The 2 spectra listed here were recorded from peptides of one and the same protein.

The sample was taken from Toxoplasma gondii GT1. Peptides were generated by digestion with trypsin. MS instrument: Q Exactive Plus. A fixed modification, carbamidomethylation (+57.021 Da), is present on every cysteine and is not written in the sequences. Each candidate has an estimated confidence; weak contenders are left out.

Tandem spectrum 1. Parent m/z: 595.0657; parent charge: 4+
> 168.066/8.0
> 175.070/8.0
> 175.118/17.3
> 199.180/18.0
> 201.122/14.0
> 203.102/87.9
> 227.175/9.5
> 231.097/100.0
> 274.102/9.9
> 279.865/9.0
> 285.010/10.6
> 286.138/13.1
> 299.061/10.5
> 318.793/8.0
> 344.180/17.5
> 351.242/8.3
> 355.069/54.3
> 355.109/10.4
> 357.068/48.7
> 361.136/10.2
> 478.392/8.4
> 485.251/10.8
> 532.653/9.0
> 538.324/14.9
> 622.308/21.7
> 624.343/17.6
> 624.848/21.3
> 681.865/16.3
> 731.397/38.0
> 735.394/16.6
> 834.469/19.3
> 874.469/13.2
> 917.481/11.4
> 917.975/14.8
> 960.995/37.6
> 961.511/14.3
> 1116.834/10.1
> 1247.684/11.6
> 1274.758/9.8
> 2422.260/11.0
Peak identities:
* 175.118 = y1+
* 485.251 = y3+
* 622.308 = y4+
* 735.394 = y5+
* 834.469 = y6+
* 538.324 = y8++
* 1247.684 = y10+
* 624.343 = y10++
* 681.865 = y11++
* 731.397 = y12++
* 917.481 = y16++
* 960.995 = y17++
* 231.097 = b2+
* 344.180 = b3+
* 203.102 = a2+
* 175.070 = internal SS
* 199.180 = internal LL-CO
* 201.122 = internal LS
* 227.175 = internal LL
* 274.102 = internal SAD
* 286.138 = internal ADV
* 361.136 = internal SSAD
* 624.848 = y10++ 13C
* 917.975 = y16++ 13C
Top candidate: TELLSSADVVDGDKLVLHYFR
Est. probability: 99%

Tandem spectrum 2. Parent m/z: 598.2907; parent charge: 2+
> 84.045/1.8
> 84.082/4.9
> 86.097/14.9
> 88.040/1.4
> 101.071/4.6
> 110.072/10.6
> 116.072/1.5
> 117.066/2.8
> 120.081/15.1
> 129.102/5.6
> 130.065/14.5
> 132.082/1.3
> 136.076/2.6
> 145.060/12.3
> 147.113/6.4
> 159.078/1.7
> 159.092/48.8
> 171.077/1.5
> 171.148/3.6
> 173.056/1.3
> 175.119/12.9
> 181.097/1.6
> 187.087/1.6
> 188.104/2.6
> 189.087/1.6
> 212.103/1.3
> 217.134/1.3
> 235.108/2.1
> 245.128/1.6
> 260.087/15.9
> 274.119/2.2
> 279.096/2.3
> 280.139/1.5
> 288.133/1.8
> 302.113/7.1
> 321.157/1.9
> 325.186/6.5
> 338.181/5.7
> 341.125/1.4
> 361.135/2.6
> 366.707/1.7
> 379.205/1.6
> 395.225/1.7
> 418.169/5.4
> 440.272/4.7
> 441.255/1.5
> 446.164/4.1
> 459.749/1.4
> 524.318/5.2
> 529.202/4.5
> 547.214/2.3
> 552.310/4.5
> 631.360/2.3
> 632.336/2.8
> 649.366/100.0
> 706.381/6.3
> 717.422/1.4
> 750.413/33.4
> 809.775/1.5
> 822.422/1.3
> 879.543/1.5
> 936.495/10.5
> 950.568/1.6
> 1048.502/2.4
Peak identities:
* 175.119 = y1+
* 338.181 = y2+
* 552.310 = y4+
* 649.366 = y5+
* 325.186 = y5++
* 750.413 = y6+
* 936.495 = y7+
* 145.060 = b2+
* 260.087 = b3+
* 446.164 = b4+
* 547.214 = b5+
* 321.157 = y2-NH3+
* 631.360 = y5-H2O+
* 632.336 = y5-NH3+
* 366.707 = y6-H2O++
* 459.749 = y7-H2O++
* 529.202 = b5-H2O+
* 117.066 = a2+
* 418.169 = a4+
* 173.056 = internal GD
* 274.119 = internal DW-CO
* 288.133 = internal WT
* 302.113 = internal DW
* 86.097 = imm L/I
* 88.040 = imm D
* 136.076 = imm Y
* 159.092 = imm W
Top candidate: SGDWTPTLYR
Est. probability: 99%

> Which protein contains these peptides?
Prolyl endopeptidase (TGGT1_286120, S7W343).

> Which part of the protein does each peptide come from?
TELLSSADVVDGDKLVLHYFR (443-463), SGDWTPTLYR (526-535).

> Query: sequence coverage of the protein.
They cover 4% of the protein, 31 of its 825 residues.